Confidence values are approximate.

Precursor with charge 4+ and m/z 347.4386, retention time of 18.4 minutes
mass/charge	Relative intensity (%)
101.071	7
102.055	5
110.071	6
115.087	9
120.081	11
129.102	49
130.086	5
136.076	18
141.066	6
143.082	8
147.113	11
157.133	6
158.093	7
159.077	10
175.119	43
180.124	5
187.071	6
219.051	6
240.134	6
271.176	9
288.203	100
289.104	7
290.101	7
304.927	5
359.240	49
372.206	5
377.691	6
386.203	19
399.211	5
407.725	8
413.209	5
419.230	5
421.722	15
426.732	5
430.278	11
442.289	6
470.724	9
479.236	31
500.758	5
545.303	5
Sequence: KQGKQ(deam)EAADAALR 0.55 / KQ(deam)GKQEAADAALR 0.35
Protein: Double-stranded RNA-specific adenosine deaminase (ADAR, P55265)
Location: 778-790
Neutral mass: 1385.725 Da
Interpreted peaks, taking the likeliest candidate: 101.071 [immonium Q], 102.055 [immonium E], 115.087 [int. AA-CO], 120.081 [b2-H2O(2+)], 143.082 [int. AA], 158.093 [y1-NH3], 159.077 [int. AD-CO], 175.119 [y1], 180.124 [y3(2+)], 187.071 [int. AD], 240.134 [b2-NH3], 271.176 [y2-NH3], 288.203 [y2], 359.240 [y3], 377.691 [b7-NH3(2+)], 386.203 [b7(2+)], 413.209 [b8-NH3(2+)], 421.722 [b8(2+)], 430.278 [y4], 470.724 [b9-NH3(2+)], 479.236 [b9(2+)], 545.303 [y5]

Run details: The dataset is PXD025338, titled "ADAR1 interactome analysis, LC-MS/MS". Sample source (organism): Homo sapiens. Conditions of this sample: strain: HEK-293T; material: cells. The proteins underwent trypsin digestion. The fragmentation method was HCD, and the measurements were made on Q Exactive.